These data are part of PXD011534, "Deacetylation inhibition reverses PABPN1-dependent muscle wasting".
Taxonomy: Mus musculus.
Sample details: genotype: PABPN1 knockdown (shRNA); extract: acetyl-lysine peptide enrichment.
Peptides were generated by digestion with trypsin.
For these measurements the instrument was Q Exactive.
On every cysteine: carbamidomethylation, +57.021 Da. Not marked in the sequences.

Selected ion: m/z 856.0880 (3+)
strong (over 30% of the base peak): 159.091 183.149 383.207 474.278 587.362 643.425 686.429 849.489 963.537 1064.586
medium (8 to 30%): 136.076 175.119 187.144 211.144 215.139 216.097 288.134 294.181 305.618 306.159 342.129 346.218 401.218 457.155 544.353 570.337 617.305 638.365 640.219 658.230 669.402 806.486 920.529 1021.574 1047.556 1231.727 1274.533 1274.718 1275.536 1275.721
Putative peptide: LTWFSPEDDGGSPITNYVIQK[Carbamyl]R (fairly high)
Modified residues: carbamylation on K21; Elemental formula: C115H172N30O37; Calculated monoisotopic mass: 2565.2500 Da; Mass error: -3.0 ppm; Intensity explained: 81%; Source protein: Titin (Ttn, A2ASS6); Protein positions: 18424-18445; Organism: Mus musculus
Ion assignments:
ion	m/z
imm Y	136.076
imm W	159.091
y1	175.119
PI-28 internal	183.149
a2	187.144
PI internal	211.144
b2	215.139
TN internal	216.097
TW internal	288.134
y4(2+)	294.181
PED internal	342.129
y2	346.218
b3-18	383.207
b3	401.218
PEDD internal	457.155
y3	474.278
y4-17	570.337
y4	587.362
b5-18	617.305
y5-17	669.402
y5	686.429
y6	849.489
y7	963.537
y8-17	1047.556
y8	1064.586
b12-18	1274.533
y10	1274.718
b12-18 M+1	1275.536
y10 M+1	1275.721